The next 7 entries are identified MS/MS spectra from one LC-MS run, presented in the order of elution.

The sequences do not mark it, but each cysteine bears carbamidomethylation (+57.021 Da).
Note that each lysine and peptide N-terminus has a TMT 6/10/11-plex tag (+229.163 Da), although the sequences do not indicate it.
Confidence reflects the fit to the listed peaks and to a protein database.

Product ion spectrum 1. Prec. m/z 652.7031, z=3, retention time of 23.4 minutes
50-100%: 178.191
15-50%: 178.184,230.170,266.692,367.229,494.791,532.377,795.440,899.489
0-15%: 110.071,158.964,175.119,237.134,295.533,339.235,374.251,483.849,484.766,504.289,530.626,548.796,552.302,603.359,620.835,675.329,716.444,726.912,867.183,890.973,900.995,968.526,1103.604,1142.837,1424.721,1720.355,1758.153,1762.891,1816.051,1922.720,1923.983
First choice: HHVLHDQNVDKR
ID confidence: high, 99%
Fragment annotation: immonium H 110.071, y1 175.119, tag ion 230.170, internal HV 237.134, y2^2 266.692, a1 339.235, b1 367.229, b6^2 484.766, y6^2 494.791, b2 504.289, y11^3 530.626, y2 532.377, b7^2 548.796, y7^2 552.302, b3 603.359, y8^2 620.835, b4 716.444, y10^2 726.912, y11^2 795.440, b6 968.526, y7 1103.604, b10 1424.721

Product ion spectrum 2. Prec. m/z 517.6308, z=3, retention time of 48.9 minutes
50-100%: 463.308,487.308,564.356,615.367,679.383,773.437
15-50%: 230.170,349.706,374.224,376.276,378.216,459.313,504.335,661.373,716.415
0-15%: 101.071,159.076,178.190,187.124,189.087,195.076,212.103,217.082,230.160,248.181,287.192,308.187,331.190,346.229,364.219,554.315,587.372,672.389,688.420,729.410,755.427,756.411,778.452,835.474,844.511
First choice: GSIQTGVDTSK
ID confidence: high, 98%
Fragment annotation: immonium Q 101.071, internal TG 159.076, internal TS 189.087, internal DT 217.082, tag ion 230.170, b1 287.192, y4-H2O^2 331.190, a2 346.229, b2 374.224, y1 376.276, a3 459.313, y2 463.308, b3 487.308, y3 564.356, a4 587.372, b4 615.367, y4-H2O 661.373, y4 679.383, a5 688.420, b5 716.415, b6-H2O 755.427, b6-NH3 756.411, b6 773.437, y5 778.452, y6 835.474

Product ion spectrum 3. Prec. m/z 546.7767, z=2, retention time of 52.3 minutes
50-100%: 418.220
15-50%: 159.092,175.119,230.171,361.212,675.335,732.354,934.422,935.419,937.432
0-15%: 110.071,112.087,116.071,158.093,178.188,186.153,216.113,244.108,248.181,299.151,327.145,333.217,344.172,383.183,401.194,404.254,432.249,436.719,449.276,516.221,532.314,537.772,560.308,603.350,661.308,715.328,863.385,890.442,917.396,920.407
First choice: MAQDGWR
ID confidence: high, 99%
Fragment annotation: immonium R-NH3 112.087, y1-NH3 158.093, immonium W 159.092, y1 175.119, internal GW-CO 216.113, tag ion 230.171, internal GW 244.108, a1 333.217, y2-NH3 344.172, b1 361.212, y3-NH3 401.194, a2 404.254, y3 418.220, b2 432.249, y4-NH3 516.221, a3 532.314, p-H2O^2 537.772, b3 560.308, y5 661.308, b4 675.335, b5-NH3 715.328, b5 732.354

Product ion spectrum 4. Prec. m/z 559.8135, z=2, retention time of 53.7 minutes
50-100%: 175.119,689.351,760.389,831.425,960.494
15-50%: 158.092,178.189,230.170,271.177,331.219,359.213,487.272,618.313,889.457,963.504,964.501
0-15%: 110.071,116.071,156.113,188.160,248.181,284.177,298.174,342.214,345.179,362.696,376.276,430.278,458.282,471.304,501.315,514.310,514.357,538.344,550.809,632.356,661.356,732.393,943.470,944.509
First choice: EQMAAALR
ID confidence: high, 99%
Fragment annotation: y1-NH3 158.092, y1 175.119, tag ion 230.170, y2-NH3 271.177, a1 331.219, y3-NH3 342.214, b1 359.213, y4 430.278, b2 487.272, y5 501.315, p-H2O^2 550.809, b3 618.313, y6 632.356, a4 661.356, b4 689.351, a5 732.393, b5 760.389, b6 831.425, b7 944.509

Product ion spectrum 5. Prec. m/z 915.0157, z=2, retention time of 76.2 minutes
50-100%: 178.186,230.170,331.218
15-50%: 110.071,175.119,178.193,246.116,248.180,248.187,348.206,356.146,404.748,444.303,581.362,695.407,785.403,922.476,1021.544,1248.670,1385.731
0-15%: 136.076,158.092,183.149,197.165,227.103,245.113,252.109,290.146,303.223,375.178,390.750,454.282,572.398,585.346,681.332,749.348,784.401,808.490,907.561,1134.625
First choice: TLHNLVIQYASQGR
ID confidence: high, 99%
Fragment annotation: immonium H 110.071, immonium Y 136.076, y1-NH3 158.092, y1 175.119, tag ion 230.170, internal HN 252.109, a1 303.223, b1 331.218, b2 444.303, b3 581.362, y6 681.332, b4 695.407, b5 808.490, b6 907.561, y8 922.476, y9 1021.544, y10 1134.625, y11 1248.670, y12 1385.731

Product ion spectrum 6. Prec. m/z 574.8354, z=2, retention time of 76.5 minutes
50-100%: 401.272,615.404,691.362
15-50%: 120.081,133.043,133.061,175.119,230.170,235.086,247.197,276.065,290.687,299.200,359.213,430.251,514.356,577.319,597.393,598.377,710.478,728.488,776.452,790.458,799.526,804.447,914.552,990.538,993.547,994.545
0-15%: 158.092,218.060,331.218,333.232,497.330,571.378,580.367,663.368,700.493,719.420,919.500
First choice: EAFNIIGR
ID confidence: high, 99%
Fragment annotation: immonium F 120.081, y1-NH3 158.092, y1 175.119, tag ion 230.170, a1 331.218, b1 359.213, b2 430.251, b3 577.319, a4 663.368, b4 691.362, y6 719.420, a5 776.452, y7 790.458, b5 804.447

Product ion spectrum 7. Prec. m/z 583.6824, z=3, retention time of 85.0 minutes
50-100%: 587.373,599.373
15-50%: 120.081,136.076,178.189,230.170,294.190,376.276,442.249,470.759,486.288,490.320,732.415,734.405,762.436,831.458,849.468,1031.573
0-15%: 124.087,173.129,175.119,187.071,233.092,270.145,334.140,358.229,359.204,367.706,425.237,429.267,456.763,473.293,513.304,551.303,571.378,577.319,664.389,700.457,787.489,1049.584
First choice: QAGLYSISLPNK
ID confidence: high, 99%
Fragment annotation: immonium Y 136.076, tag ion 230.170, y3^2 294.190, b1 358.229, y1 376.276, b2 429.267, y2-NH3 473.293, b3 486.288, y2 490.320, a4 571.378, y3 587.373, b4 599.373, y4 700.457, b5 762.436, y5 787.489, b6-H2O 831.458, b6 849.468, b8-H2O 1031.573, b8 1049.584

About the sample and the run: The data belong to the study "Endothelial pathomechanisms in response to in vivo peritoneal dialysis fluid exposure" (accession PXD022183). In terms of species, the sample is from Homo sapiens. Micro-dissected arteriolar rings lysed in urea/thiourea/CHAPS buffer, FASP tryptic digestion, TMT 10-plex labelling, pooled, high-pH reverse-phase offline fractionation, low-pH nano-LC-MS/MS with data-dependent top-15 HCD on Orbitrap. Digestion of the proteins employed trypsin. Instrument used: Q Exactive. Fragmentation used: HCD.